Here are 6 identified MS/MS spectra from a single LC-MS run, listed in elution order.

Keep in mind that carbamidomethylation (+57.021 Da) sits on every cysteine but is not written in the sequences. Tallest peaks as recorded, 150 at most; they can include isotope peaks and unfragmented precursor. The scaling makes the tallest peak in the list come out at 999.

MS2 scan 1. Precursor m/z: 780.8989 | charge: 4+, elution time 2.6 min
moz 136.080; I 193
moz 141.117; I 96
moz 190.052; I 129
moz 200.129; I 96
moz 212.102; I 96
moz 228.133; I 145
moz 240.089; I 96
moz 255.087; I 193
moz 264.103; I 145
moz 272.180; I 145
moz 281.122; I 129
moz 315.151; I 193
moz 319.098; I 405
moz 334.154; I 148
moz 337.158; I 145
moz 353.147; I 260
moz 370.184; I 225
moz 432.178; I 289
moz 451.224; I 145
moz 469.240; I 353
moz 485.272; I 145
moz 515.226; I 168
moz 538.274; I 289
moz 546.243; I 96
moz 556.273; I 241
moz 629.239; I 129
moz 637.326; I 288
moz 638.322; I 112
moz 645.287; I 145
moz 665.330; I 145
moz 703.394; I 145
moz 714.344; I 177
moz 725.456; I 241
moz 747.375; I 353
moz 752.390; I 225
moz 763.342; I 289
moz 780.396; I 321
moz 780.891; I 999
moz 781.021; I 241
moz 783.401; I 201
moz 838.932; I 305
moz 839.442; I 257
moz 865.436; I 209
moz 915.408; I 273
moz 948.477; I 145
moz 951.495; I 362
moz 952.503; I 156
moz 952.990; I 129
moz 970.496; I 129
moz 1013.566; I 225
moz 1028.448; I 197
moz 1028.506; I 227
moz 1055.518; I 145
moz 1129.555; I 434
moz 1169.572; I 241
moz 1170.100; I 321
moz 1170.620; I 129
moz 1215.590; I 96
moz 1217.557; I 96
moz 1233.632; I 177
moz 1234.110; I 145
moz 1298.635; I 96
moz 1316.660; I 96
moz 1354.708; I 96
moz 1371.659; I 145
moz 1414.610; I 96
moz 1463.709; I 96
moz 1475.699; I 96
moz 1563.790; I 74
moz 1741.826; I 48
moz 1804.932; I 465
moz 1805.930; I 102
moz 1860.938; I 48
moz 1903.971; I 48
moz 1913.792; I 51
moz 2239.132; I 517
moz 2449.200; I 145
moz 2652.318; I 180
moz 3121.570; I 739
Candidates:
1. NPSAVSVQVGDYVQLAYSHHNESPLRPR - 90%
Mods: none; Chemical formula: C136H210N42O43; Precursor mass error: +4.1 ppm
Marked peaks:
725.456,y6
665.330,y11 2+
1563.790,y13
838.932,y14 2+
1804.932,y15
1903.971,y16
2239.132,y19
1169.572,y20 2+
1233.632,y21 2+
2652.318,y23
970.496,y26 3+
752.390,y27 4+
212.102,b2
469.240,b5
556.273,b6
783.401,b8
1217.557,b12
1316.660,b13
951.495,y8-NH3
1475.699,y12-NH3
2449.200,y21-NH3
281.122,b3-H2O
353.147,b4-NH3
451.224,b5-H2O
637.326,b7-H2O
865.436,b9-NH3
1298.635,b13-H2O
1860.938,b18-H2O
780.891,p 4+
952.503,y8-NH3 isotope
1805.930,y15 isotope

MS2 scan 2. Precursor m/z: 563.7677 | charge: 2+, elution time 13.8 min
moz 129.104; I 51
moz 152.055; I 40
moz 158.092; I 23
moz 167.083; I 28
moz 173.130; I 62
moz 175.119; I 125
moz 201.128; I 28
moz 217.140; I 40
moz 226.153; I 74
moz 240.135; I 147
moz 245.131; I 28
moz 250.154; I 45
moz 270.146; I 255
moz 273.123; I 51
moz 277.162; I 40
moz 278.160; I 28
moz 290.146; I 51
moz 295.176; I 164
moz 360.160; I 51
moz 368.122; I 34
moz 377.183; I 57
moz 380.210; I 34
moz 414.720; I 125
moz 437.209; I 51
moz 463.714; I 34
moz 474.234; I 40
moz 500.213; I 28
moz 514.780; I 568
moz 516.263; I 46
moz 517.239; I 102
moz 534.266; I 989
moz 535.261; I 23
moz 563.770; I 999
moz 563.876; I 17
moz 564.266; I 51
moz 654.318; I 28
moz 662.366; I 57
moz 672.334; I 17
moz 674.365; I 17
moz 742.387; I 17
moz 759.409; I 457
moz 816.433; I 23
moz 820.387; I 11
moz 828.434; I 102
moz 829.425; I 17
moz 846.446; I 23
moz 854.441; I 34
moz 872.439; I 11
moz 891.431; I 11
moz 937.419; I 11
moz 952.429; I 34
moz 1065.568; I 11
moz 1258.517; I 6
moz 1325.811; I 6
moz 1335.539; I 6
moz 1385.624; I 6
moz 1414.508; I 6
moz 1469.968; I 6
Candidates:
1. SLS[Phospho]PKPFDR - 98%
Mods: phosphorylation on S3; Chemical formula: C47H76N13O17P; Precursor mass error: -1.0 ppm
Marked peaks:
175.119,y1
290.146,y2
437.209,y3
534.266,y4
662.366,y5
759.409,y6
380.210,y6 2+
463.714,y7 2+
368.122,b3
952.429,b8
158.092,y1-NH3
273.123,y2-NH3
516.263,y4-H2O
517.239,y4-NH3
742.387,y6-NH3
828.434,y7-H3PO4
414.720,y7-H3PO4 2+
270.146,b3-H3PO4
854.441,b8-H3PO4
173.130,a2
514.780,p-H3PO4 2+
563.770,p 2+
245.131,PF internal
564.266,p 2+ isotope

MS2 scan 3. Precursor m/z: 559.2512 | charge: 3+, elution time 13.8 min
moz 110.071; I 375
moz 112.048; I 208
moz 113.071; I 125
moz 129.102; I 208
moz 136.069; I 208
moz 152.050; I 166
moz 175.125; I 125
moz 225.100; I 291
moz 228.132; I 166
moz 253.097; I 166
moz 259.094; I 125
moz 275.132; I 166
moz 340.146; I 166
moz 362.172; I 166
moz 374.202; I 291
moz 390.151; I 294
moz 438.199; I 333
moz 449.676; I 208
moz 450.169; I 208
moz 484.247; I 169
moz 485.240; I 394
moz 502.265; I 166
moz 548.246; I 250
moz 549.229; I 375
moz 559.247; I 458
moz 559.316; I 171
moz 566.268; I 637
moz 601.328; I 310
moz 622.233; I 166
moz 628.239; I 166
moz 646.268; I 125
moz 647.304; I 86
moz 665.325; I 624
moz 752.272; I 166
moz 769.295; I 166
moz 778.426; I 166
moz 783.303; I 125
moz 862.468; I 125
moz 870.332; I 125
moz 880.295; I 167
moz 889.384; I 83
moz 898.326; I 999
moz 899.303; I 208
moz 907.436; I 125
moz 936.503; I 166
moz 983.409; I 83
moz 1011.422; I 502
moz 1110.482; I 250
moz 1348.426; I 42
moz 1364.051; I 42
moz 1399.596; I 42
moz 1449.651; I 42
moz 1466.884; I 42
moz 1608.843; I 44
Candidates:
1. DHHSYEELVQSM[Oxidation]GK - 99%
Mods: oxidation on M12; Chemical formula: C70H106N20O26S; Precursor mass error: +0.6 ppm
Marked peaks:
438.199,y4
566.268,y5
665.325,y6
778.426,y7
253.097,b2
390.151,b3
769.295,b6
898.326,b7
449.676,b7 2+
1011.422,b8
1110.482,b9
129.102,y1-H2O
502.265,y5-CH4SO
548.246,y5-H2O
549.229,y5-NH3
622.233,b5-H2O
225.100,a2
259.094,EE internal
110.071,imm H

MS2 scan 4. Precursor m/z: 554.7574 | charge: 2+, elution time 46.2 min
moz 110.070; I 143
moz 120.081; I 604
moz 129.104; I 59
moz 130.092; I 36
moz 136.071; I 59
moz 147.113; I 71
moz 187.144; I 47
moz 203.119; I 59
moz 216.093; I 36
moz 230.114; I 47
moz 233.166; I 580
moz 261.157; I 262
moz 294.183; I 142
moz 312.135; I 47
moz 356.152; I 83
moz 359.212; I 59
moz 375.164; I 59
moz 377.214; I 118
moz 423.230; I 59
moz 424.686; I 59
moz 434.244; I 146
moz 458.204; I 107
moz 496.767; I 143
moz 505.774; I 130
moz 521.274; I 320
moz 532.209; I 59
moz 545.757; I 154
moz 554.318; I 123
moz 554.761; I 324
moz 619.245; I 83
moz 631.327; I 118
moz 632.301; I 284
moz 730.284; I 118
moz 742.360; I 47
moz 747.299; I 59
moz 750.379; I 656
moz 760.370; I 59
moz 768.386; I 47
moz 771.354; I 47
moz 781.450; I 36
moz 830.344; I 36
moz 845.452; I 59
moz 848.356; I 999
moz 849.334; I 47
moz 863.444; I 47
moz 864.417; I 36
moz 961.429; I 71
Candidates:
1. FLTQSGT[Phospho]FK - 98%
Mods: phosphorylation on T7; Chemical formula: C48H74N11O17P; Precursor mass error: +0.1 ppm
Marked peaks:
147.113,y1
294.183,y2
532.209,y4
619.245,y5
747.299,y6
848.356,y7
424.686,y7 2+
961.429,y8
261.157,b2
377.214,y3-H3PO4
434.244,y4-H3PO4
521.274,y5-H3PO4
730.284,y6-NH3
750.379,y7-H3PO4
830.344,y7-H2O
863.444,y8-H3PO4
864.417,b8-H3PO4
233.166,a2
505.774,p-H3PO4 2+
545.757,p-H2O 2+
230.114,TQ internal
120.081,imm F

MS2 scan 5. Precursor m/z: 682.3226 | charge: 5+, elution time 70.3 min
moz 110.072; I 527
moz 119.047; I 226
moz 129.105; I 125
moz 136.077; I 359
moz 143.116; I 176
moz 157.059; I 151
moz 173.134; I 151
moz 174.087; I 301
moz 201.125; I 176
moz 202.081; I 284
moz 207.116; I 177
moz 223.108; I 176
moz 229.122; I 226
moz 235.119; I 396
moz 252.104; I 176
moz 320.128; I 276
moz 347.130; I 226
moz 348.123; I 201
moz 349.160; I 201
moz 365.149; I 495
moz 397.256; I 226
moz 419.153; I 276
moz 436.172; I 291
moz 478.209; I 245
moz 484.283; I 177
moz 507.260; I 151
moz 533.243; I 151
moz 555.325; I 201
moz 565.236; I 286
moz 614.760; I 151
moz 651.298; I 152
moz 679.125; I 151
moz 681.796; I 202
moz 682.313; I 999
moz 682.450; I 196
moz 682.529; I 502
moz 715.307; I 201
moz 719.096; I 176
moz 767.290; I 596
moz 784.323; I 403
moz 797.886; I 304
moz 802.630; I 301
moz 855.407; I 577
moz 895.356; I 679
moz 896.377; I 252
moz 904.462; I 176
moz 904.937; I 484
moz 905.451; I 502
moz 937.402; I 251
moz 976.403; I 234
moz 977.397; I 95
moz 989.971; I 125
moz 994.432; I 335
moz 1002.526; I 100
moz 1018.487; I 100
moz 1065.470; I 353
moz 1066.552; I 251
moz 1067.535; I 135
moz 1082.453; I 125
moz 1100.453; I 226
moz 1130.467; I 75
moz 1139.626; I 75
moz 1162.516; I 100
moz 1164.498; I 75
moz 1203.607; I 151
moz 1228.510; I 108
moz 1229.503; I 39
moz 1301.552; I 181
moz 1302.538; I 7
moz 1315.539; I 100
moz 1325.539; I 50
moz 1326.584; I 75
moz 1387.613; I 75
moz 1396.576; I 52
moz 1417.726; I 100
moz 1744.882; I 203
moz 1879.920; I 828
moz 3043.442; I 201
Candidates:
1. NSYAVPHNESSDQVAVDIDYHHNM[Oxidation]LASHLK - 90%
Mods: oxidation on M24; Chemical formula: C146H219N43O50S; Precursor mass error: +3.8 ppm
Marked peaks:
397.256,y3
484.283,y4
555.325,y5
1066.552,y9
1203.607,y10
797.886,y13 2+
855.407,y14 2+
904.937,y15 2+
1879.920,y16
3043.442,y27
202.081,b2
365.149,b3
1301.552,b12
715.307,b13 2+
1744.882,y15-CH4SO
347.130,b3-H2O
348.123,b3-NH3
419.153,b4-NH3
994.432,b9-H2O
1082.453,b10-NH3
1162.516,b21-H2O 2+
174.087,a2
235.119,PH internal
349.160,PHN internal
565.236,PHNES internal
110.072,imm H
136.077,imm Y

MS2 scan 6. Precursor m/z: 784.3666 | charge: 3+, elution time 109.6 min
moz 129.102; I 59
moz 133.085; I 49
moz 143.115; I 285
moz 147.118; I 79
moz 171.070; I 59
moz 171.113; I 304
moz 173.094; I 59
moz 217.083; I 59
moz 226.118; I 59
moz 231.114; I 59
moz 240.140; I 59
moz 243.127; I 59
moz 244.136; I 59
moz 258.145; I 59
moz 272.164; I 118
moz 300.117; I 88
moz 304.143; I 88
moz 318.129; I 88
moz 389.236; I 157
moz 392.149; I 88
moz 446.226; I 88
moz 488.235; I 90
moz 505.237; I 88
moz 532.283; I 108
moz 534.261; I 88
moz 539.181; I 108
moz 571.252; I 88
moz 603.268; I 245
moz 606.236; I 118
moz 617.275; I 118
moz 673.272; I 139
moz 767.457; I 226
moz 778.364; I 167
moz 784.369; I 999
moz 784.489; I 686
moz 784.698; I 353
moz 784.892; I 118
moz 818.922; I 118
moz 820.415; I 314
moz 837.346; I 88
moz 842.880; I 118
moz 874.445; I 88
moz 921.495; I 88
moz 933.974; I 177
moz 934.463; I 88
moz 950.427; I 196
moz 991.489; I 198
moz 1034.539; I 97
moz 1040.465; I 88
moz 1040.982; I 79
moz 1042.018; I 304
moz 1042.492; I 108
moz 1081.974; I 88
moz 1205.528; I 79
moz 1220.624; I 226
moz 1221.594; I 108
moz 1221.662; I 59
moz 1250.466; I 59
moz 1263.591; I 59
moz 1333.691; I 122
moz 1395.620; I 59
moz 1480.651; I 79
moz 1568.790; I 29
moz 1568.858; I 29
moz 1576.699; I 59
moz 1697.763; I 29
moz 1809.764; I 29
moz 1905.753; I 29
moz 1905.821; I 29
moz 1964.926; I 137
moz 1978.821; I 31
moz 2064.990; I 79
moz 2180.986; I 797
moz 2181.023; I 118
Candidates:
1. AVTDTES[Phospho]PHLGEITCGTLLEK - 99%
Mods: phosphorylation on S7; Chemical formula: C96H160N25O39PS; Precursor mass error: +0.7 ppm
Marked peaks:
389.236,y3
820.415,y7
1034.539,y9
1220.624,y11
1333.691,y12
1964.926,y17
1040.465,y18 2+
2180.986,y19
171.113,b2
272.164,b3
488.235,b5
617.275,b6
129.102,y1-H2O
258.145,y2-H2O
818.922,y15-H3PO4 2+
933.974,y17-H3PO4 2+
991.489,y18-H3PO4 2+
1042.018,y19-H3PO4 2+
1081.974,y19-H2O 2+
837.346,b15-H2O 2+
143.115,a2
778.364,p-H2O 3+
784.369,p 3+
217.083,TD internal
300.117,TDT-H2O internal
318.129,TDT internal
784.698,p 3+ isotope

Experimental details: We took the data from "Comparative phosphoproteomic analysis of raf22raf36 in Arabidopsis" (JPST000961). Species: Arabidopsis thaliana. Digest: trypsin. Spectra were acquired on TripleTOF 5600.